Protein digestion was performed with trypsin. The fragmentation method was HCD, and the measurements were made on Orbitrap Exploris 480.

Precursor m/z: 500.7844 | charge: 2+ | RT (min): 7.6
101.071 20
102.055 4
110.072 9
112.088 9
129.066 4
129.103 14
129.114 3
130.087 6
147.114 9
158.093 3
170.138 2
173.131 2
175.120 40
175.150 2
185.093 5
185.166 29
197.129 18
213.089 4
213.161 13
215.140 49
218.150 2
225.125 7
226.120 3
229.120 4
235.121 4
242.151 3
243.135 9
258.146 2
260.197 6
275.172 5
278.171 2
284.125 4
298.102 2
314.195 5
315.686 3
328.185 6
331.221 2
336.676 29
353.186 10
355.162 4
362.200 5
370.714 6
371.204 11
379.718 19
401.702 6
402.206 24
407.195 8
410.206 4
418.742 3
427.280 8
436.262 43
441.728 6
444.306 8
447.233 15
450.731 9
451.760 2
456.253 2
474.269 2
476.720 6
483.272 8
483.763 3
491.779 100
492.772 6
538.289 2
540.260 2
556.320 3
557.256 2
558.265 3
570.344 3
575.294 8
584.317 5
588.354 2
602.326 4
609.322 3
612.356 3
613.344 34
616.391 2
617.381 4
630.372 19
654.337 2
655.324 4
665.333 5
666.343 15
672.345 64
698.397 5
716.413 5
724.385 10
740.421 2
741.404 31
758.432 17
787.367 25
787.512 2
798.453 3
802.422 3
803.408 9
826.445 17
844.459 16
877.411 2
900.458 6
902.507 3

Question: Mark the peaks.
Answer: 101.071 [imm Q] | 102.055 [a1] | 112.088 [imm R-17] | 129.114 [imm R] | 158.093 [y1-17] | 175.120 [y1] | 215.140 [a2] | 225.125 [b2-18] | 242.151 [internal-IQ] | 243.135 [b2] | 278.171 [y4-18^2+] | 314.195 [y2-17] | 315.686 [y5^2+] | 331.221 [y2] | 353.186 [b3-18] | 370.714 [y6-18^2+] | 371.204 [y6-17^2+] | 379.718 [y6^2+] | 410.206 [b4-18] | 427.280 [y3-17] | 436.262 [y7^2+] | 444.306 [y3] | 491.779 [precursor-18^2+] | 556.320 [y4-17] | 557.256 [b5] | 612.356 [y5-18] | 613.344 [y5-17] | 630.372 [y5] | 740.421 [y6-18] | 741.404 [y6-17] | 758.432 [y6] | 798.453 [a7] | 826.445 [b7]

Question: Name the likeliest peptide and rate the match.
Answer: EIQGELRR, 98%
Looks chimeric with: VLDPQSANR, 2+, precursor 500.27. Ions: 213.161 [b2] | 328.185 [b3] | 447.233 [y4] | 575.294 [y5] | 672.345 [y6] | 787.367 [y7] | 900.458 [y8]